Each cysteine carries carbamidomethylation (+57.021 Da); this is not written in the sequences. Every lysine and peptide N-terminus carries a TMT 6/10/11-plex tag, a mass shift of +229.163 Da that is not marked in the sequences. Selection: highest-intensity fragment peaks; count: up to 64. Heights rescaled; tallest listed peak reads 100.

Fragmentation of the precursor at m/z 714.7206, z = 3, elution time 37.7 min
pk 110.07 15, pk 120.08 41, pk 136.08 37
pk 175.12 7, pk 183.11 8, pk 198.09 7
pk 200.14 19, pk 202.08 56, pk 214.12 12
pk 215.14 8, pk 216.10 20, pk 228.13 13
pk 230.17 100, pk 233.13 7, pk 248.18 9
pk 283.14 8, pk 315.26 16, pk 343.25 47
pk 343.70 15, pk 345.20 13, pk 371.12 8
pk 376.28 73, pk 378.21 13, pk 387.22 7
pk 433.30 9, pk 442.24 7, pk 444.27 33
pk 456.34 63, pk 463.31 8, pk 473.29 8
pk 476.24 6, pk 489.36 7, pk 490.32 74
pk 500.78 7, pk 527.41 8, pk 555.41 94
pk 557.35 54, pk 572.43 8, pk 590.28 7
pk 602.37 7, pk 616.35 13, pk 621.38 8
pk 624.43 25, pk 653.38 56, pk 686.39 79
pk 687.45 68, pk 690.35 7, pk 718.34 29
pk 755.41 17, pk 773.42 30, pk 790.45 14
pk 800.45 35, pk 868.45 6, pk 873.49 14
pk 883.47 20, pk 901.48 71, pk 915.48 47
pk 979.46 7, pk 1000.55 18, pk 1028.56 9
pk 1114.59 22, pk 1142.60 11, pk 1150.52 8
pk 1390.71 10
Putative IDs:
1. DVLESQVNIDFYNK, 99%
Mods: only the fixed ones
Calculated monoisotopic mass: 2141.1410 Da
Error: -0.5 ppm
Protein: DNA mismatch repair protein (EU348_14055, A0A411DPJ5)
Precursor neutral mass: 2141.140 Da
Residues the ladder does not order: none
Peak identities: cleaved tag = 230.17 | b4 = 686.39 | y2 = 490.32 | y1 = 376.28 | b6 = 901.48 | y3 = 653.38 | b3 = 557.35 | y5 = 915.48 | imm(F) = 120.08 | imm(Y) = 136.08 | y4 = 800.45 | b2 = 444.27 | b5 = 773.42 | b8 = 1114.59 | SQ internal = 216.10 | b6-H2O = 883.47 | QV-CO internal = 200.14 | b7 = 1000.55 | b5-H2O = 755.41 | a6 = 873.49 | b1 = 345.20 | QV internal = 228.13 | VN internal = 214.12 | y7 = 1142.60 | y6 = 1028.56 | y2-NH3 = 473.29 | SQ-H2O internal = 198.09

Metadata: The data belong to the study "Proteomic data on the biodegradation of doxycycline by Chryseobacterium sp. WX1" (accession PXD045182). The sample analysed here came from Chryseobacterium sp. P567. Experimental condition: strain: WX1; material: cells; time: 24 h; medium: doxycycline degradation medium. The digesting enzyme was trypsin. The instrument in this experiment was Orbitrap Exploris 480; ions were fragmented by HCD.